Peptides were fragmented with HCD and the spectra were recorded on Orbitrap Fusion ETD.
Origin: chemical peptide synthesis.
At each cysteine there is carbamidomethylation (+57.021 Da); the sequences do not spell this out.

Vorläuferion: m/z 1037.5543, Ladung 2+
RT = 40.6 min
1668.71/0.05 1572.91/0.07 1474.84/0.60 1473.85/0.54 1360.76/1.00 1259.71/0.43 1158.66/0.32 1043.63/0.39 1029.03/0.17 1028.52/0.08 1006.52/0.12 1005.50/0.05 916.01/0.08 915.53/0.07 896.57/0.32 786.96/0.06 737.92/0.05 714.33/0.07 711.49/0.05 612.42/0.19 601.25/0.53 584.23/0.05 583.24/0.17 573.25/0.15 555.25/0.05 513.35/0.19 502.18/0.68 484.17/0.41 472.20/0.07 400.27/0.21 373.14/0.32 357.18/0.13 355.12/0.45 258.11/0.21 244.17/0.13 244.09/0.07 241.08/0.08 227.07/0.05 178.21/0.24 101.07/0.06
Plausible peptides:
#1 EDQEVITTDFGQVVLRPK | fairly confident
Chemical formula: C91H148N24O31
Monoisotopic mass: 2073.0742 Da
Mass error: +9.5 ppm
Share of listed intensity explained: 90%
Termini: one end was not made by the enzyme
Fragment ions: y12 1360.76 | b4 502.18 | y13 13C 1474.84 | y13 1473.85 | b5 601.25 | b3-H2O 355.12 | y11 1259.71 | b4-H2O 484.17 | y9 1043.63 | y8 896.57 | b3 373.14 | y10 1158.66 | y3 400.27 | internal QE 258.11 | y4 513.35 | y5 612.42 | precursor-NH3^2 1029.03 | b5-H2O 583.24 | a5 573.25 | internal QEV 357.18 | y2 244.17 | internal DQ 244.09 | b6 714.33 | internal DQEV 472.20 | y14 1572.91 | Q immonium 101.07 | y14^2 786.96 | y6 711.49 | b2-H2O 227.07 | b5-NH3 584.23